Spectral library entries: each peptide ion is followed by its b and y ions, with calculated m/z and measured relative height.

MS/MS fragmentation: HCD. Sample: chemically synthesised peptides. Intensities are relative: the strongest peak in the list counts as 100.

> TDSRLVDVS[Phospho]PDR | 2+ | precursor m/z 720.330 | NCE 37
175.119:100 y1,
217.082:15 b2,
290.146:3 y2,
304.114:2 b3,
387.199:64 y3,
460.215:17 b4,
573.299:22 b5,
612.293:10 y10++,
787.394:84 b7,
886.463:6 b8

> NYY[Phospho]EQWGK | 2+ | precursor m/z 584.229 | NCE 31
147.113:32 y1,
204.134:55 y2,
278.114:6 b2,
390.214:40 y3,
518.272:10 y4,
521.143:5 b3,
527.208:32 y7++,
647.315:49 y5,
890.344:100 y6,
1053.408:10 y7

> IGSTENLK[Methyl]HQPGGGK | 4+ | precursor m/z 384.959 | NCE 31
147.113:6 y1,
171.113:7 b2,
204.134:9 y2,
208.119:12 y5++,
261.156:15 y3,
318.177:28 y4,
340.677:6 y7++,
393.547:2 y11+++,
411.733:12 y8++,
415.230:100 y5,
427.230:13 y12+++,
456.241:5 y13+++,
464.241:1 b14+++,
468.275:13 y9++,
475.248:3 y14+++,
525.296:43 y10++,
543.289:4 y6,
589.817:42 y11++,
602.278:5 b6,
640.341:41 y12++,
680.347:10 y7,
683.857:1 y13++,
822.458:5 y8,
1049.585:1 y10

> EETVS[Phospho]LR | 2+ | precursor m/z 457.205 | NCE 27
175.119:36 y1,
259.092:20 b2,
277.639:7 y4++,
288.203:37 y2,
328.162:33 y5++,
360.140:2 b3,
455.201:100 y3,
554.270:12 y4,
655.317:41 y5,
784.360:2 y6

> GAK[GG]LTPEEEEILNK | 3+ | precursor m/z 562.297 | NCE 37
129.066:11 b2,
131.081:3 y2++,
147.113:31 y1,
261.156:100 y2,
293.171:4 b5++,
341.698:5 b6++,
371.204:58 b3,
374.240:71 y3,
484.288:30 b4,
487.324:41 y4,
550.777:22 y9++,
585.336:67 b5,
616.366:33 y5,
745.409:40 y6,
811.431:11 b7,
874.452:50 y7,
940.473:6 b8,
1003.494:22 y8,
1100.547:15 y9,
1198.559:4 b10,
1201.595:4 y10

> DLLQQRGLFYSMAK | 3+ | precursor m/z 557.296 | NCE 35
147.113:34 y1,
218.150:32 y2,
229.118:50 b2,
342.202:5 b3,
349.190:13 y3,
373.681:1 y6++,
406.225:1 b7++,
436.222:18 y4,
536.784:6 y9++,
599.286:14 y5,
600.813:32 y10++,
664.843:66 y11++,
721.385:100 y12++,
726.869:1 b12++,
746.354:12 y6,
811.442:5 b7,
859.438:2 y7,
916.460:3 y8,
924.526:3 b8,
1200.619:2 y10

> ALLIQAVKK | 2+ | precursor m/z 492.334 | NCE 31
147.113:29 y1,
185.128:74 b2,
275.208:20 y2,
287.190:1 y5++,
298.213:45 b3,
343.732:8 y6++,
374.276:7 y3,
400.274:71 y7++,
411.297:5 b4,
445.313:20 y4,
456.816:31 y8++,
539.355:2 b5,
573.372:55 y5,
610.392:5 b6,
686.456:87 y6,
709.461:4 b7,
799.540:100 y7,
912.624:2 y8

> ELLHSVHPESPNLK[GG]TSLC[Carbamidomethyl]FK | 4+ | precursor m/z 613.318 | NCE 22
499.260:3 y7++,
545.612:3 y13+++,
555.802:2 y8++,
565.965:5 b14+++,
567.296:1 y4,
580.309:1 b5,
599.648:2 b15+++,
612.824:13 y9++,
613.812:100 b11++,
654.328:3 y5,
670.833:3 b12++,
699.018:2 y17+++,
727.375:5 b13++,
736.713:3 y18+++,
816.436:1 b7,
817.914:1 y13++

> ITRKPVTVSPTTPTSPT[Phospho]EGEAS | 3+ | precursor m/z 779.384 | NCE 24
106.050:5 y1,
177.087:23 y2,
306.130:2 y3,
363.151:5 y4,
371.240:2 b3,
448.290:5 b8++,
491.806:17 b9++,
590.856:11 b11++,
641.380:100 b12++,
740.430:19 b14++,
770.260:10 y7,
783.946:64 b15++,
857.292:4 y8,
895.572:5 b8,
982.604:6 b9,
987.501:14 b18++,
1016.012:5 b19++,
1055.393:33 y10,
1080.533:34 b20++,
1116.051:5 b21++

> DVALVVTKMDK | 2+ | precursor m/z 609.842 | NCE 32
147.113:7 y1,
215.103:69 b2,
262.140:6 y2,
286.140:100 b3,
361.199:2 y6++,
393.180:11 y3,
399.224:33 b4,
410.733:10 y7++,
467.276:10 y8++,
498.292:9 b5,
502.794:25 y9++,
521.275:11 y4,
552.328:3 y10++,
597.361:1 b6,
622.323:29 y5,
721.391:61 y6,
820.460:64 y7,
933.544:26 y8,
1004.581:28 y9,
1072.571:2 b10